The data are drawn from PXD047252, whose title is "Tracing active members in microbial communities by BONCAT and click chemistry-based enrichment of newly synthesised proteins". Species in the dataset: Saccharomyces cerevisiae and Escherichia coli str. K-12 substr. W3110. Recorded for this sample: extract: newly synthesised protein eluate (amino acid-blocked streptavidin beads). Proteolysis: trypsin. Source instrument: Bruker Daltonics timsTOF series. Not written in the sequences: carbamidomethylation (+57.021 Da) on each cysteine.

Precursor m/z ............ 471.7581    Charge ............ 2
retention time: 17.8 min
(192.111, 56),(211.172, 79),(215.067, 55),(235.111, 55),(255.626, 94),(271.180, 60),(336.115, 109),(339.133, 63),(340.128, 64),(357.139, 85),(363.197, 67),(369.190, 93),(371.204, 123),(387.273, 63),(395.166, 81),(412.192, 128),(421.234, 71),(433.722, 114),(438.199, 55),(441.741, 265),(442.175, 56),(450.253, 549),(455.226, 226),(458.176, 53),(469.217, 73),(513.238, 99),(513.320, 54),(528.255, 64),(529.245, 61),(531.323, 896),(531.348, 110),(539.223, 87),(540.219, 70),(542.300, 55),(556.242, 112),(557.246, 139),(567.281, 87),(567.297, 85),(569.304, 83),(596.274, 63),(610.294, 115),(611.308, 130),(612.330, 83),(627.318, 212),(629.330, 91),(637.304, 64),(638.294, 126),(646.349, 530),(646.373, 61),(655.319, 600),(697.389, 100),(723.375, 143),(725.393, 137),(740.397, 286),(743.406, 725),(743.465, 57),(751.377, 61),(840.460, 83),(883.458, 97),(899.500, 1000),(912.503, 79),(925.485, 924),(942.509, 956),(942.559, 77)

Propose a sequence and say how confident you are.
#1 (carb)-RPDGSVIR (90%)

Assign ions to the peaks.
{"parent+": 942.509, "y5+": 531.323, "y7+": 743.406, "b6+": 655.319, "y6+": 646.349, "a6+": 627.318, "y7-H2O+": 725.393, "b3+": 412.192, "b6-NH3+": 638.294, "b5+": 556.242, "y6-NH3+": 629.330, "b5-NH3+": 539.223, "int PDGS": 357.139, "b3-NH3+": 395.166, "b4+": 469.217, "y7-H2O++": 363.197, "a5+": 528.255, "b6-H2O+": 637.304, "y3+": 387.273, "b7-NH3+": 751.377, "y2-NH3+": 271.180, "b4++": 235.111, "y5-H2O+": 513.320}

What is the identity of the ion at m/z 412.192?
It is b3+ at m/z 412.192: the first 3 residues (RPD), charge 1+.

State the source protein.
Large ribosomal subunit protein uL14 (rplN, P0ADY5, Escherichia coli), residues 71 to 78.